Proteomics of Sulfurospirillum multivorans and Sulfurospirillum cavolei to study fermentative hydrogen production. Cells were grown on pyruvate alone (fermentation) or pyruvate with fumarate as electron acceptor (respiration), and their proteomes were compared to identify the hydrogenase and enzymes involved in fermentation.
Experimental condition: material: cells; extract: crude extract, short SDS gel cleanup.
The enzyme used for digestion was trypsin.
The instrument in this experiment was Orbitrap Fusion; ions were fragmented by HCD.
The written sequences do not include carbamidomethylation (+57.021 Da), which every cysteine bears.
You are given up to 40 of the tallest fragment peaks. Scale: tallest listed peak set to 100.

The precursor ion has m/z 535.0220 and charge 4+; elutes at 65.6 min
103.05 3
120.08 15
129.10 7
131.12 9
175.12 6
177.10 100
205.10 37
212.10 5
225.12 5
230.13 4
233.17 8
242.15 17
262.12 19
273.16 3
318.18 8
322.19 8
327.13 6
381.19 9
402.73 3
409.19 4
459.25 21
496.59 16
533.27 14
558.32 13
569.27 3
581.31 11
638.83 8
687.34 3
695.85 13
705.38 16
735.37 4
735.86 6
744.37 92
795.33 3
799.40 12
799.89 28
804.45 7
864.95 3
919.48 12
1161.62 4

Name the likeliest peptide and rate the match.
GFGFIQPNDGGKDVFVHFR
Confidence in the match: 99%

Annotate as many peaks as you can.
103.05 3 ?
120.08 15 imm(F)
129.10 7 ?
131.12 9 ?
175.12 6 y1
177.10 100 a2
205.10 37 b2
212.10 5 PN internal
225.12 5 ?
230.13 4 y3^2+
233.17 8 ?
242.15 17 IQ internal
262.12 19 b3
273.16 3 ?
318.18 8 GFI internal
322.19 8 y2
327.13 6 PND internal
381.19 9 a4
402.73 3 y6^2+
409.19 4 b4
459.25 21 y3
496.59 16 y13^3+
533.27 14 ?
558.32 13 y4
569.27 3 PNDGGK internal
581.31 11 y10^2+
638.83 8 y11^2+
687.34 3 y12-NH3^2+
695.85 13 y12^2+
705.38 16 y5
735.37 4 y13-H2O^2+
735.86 6 y13-NH3^2+
744.37 92 y13^2+
795.33 3 ?
799.40 12 y14-H2O^2+
799.89 28 y14-NH3^2+
804.45 7 y6
864.95 3 y15^2+
919.48 12 y7
1161.62 4 y10

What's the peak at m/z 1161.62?
The peak at m/z 1161.62 is assigned to y10, which represents the last 10 residues (GGKDVFVHFR), charge 1+.

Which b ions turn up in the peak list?
b2, b3 and b4.

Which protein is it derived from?
Cold shock protein CspA (cspA, A0AA86AJ20, Sulfurospirillum multivorans), residues 16 to 34.

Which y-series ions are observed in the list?
y1, y2, y3, y4, y5, y6, y7, y10, y11, y12, y13 and y15.